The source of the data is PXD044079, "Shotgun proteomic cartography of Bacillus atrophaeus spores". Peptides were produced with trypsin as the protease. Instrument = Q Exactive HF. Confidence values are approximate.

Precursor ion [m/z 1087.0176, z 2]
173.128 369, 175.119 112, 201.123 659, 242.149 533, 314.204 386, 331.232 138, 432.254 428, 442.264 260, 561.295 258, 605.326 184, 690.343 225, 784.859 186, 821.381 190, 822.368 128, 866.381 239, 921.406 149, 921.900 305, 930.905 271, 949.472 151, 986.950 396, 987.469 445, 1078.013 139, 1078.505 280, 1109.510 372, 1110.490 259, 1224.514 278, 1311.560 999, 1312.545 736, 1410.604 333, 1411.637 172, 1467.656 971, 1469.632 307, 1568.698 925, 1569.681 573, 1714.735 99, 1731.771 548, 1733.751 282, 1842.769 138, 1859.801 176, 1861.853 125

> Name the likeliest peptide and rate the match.
SIIQYTGVSDC[+57.0215]KMEEGSLR, almost certain, 99%

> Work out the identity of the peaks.
a2 173.128
y1 175.119
b2 201.123
internal IQ 242.149
b3 314.204
y4 432.254
b4 442.264
y5 561.295
b5 605.326
y6 690.343
y14++ 784.859
y7 821.381
y15++ 866.381
y16-H2O++ 921.406
y16-NH3++ 921.900
y8 949.472
y17++ 986.950
precursor-H2O++ 1078.013
precursor-NH3++ 1078.505
y9 1109.510
y10 1224.514
y11 1311.560
y13 1467.656
y14 1568.698
y15-NH3 1714.735
y15 1731.771
y16-NH3 1842.769
y16 1859.801

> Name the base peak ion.
The peak at m/z 1311.560 is y11: the last 11 residues (SDCKMEEGSLR), charge 1+.

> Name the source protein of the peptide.
Aspartyl/glutamyl-tRNA(Asn/Gln) amidotransferase subunit B (gatB, A0ABM5LTF7), residues 173 to 191.